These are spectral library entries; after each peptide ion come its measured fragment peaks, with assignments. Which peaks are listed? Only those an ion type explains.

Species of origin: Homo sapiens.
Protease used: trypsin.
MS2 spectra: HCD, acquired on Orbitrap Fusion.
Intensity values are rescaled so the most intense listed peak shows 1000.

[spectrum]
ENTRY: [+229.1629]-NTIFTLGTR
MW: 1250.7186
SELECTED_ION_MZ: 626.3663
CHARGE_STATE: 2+
m/z	Relative	annotation
120.080	204	F immonium
158.092	134	y1-NH3+
175.119	419	y1+
230.169	1000	cleaved tag
259.139	102	y2-NH3+
276.167	43	y2+
316.161	128	y3-NH3+
316.217	80	a1+
344.211	192	b1+
362.208	52	internal TIF
417.263	68	a2+
445.259	295	b2+
446.270	65	y4+
530.357	43	a3+
547.323	60	y5+
558.340	304	b3+
617.358	60	parent-H2O++
617.854	101	parent-NH3++
694.387	114	y6+
705.413	312	b4+
788.453	147	b5-H2O+
806.461	260	b5+
908.513	127	y8+
919.533	52	b6+
976.571	63	b7+
Confidence: near certain

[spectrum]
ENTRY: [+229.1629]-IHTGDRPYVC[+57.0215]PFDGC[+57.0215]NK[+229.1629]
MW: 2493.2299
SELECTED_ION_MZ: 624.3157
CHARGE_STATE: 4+
m/z	Relative	annotation
120.080	101	F immonium
133.043	799	C(cam) immonium
217.133	399	internal PF-CO
230.169	1000	cleaved tag
240.660	73	b2++
245.129	88	internal PF
315.257	136	a1+
317.164	69	y3-NH3++
343.253	271	b1+
360.153	227	internal PFD
376.275	583	y1+
390.546	90	b8+++
423.571	108	b9+++
446.746	51	b6-NH3++
455.257	120	b6++
473.290	175	y2-NH3+
476.911	62	b10+++
480.313	134	b2+
490.317	978	y2+
585.315	484	b8++
634.850	751	b9++
650.347	206	y3+
706.358	62	b10-NH3++
707.368	455	y4+
714.864	668	b10++
753.405	129	b5+
763.391	57	b11++
804.385	65	y5-H2O+
822.396	405	y5+
894.441	133	b13++
922.951	57	b14++
Confidence: near certain

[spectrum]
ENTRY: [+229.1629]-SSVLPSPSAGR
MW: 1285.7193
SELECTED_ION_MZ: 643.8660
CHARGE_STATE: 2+
m/z	Relative	annotation
158.092	63	y1-NH3+
175.118	140	y1+
230.169	1000	cleaved tag
289.206	36	a1+
317.200	65	b1+
404.235	92	b2+
470.235	68	y5-NH3+
475.309	75	a3+
485.285	30	b3-H2O+
487.261	30	y5+
503.301	176	b3+
616.385	225	b4+
634.858	37	parent-H2O++
654.321	47	y7-NH3+
671.344	172	y7+
784.435	62	y8+
800.469	92	b6+
970.528	72	y10+
Confidence: near certain

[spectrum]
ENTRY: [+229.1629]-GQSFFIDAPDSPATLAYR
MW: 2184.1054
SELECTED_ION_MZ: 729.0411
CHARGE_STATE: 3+
m/z	Relative	annotation
120.080	1000	F immonium
175.117	129	y1+
230.169	741	cleaved tag
300.118	122	internal PDS
376.184	73	internal FID
415.248	96	b2+
484.266	93	b3-H2O+
502.280	339	b3+
621.352	240	a4+
623.347	90	y5+
631.336	79	b4-H2O+
649.348	646	b4+
694.384	87	y6+
768.423	153	a5+
791.436	290	y7+
796.419	455	b5+
878.470	345	y8+
993.495	160	y9+
1024.528	267	b7+
1090.547	338	y10+
Confidence: near certain

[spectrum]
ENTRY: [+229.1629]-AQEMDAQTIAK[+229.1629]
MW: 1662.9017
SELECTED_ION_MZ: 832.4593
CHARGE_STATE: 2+
m/z	Relative	annotation
230.170	1000	cleaved tag
273.212	166	a1+
301.207	238	b1+
376.275	624	y1+
401.266	72	a2+
429.265	215	b2+
447.312	362	y2+
530.310	120	a3+
558.308	304	b3+
560.393	135	y3+
661.449	115	y4+
689.346	135	b4+
789.497	60	y5+
804.376	545	b5+
823.945	71	parent-NH3++
860.534	256	y6+
875.413	192	b6+
1003.469	200	b7+
1086.512	105	b8-H2O+
1104.509	249	b8+
1106.612	84	y8+
1199.593	81	b9-H2O+
1217.613	138	b9+
1235.654	71	y9+
1288.641	88	b10+
Confidence: near certain